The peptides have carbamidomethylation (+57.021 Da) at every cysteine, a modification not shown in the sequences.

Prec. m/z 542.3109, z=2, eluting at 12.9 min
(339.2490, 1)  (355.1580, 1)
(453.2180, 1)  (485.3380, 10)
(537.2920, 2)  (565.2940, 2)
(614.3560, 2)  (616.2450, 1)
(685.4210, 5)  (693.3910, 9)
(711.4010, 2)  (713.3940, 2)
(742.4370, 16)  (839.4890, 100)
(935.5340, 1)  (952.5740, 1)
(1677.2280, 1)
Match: MLPGAEPLKK
Certainty: 99%
Calculated mass: 1082.6158 Da | Explained intensity: 87% | Bonds covered: 5 of 9 | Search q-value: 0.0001 | Measured neutral mass: 1082.607 Da | Residues whose order the peaks leave open: A5-E6, P7-K10
Explained peaks:
(339.2490, 1)(none)  (355.1580, 1)(int PGAE)
(453.2180, 1)(none)  (485.3380, 10)(y4)
(537.2920, 2)(none)  (565.2940, 2)(int PGAEPL)
(614.3560, 2)(none)  (616.2450, 1)(none)
(685.4210, 5)(y6)  (693.3910, 9)(none)
(711.4010, 2)(none)  (713.3940, 2)(none)
(742.4370, 16)(y7)  (839.4890, 100)(y8)
(935.5340, 1)(y9-NH3)  (952.5740, 1)(y9)
(1677.2280, 1)(none)

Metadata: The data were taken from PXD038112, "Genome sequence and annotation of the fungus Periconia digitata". Sampled organism(s): Periconia digitata. Sample details: strain: Y3 (CNCM I-4278); material: mycelium. Enzyme: trypsin. Acquisition was done on timsTOF Pro.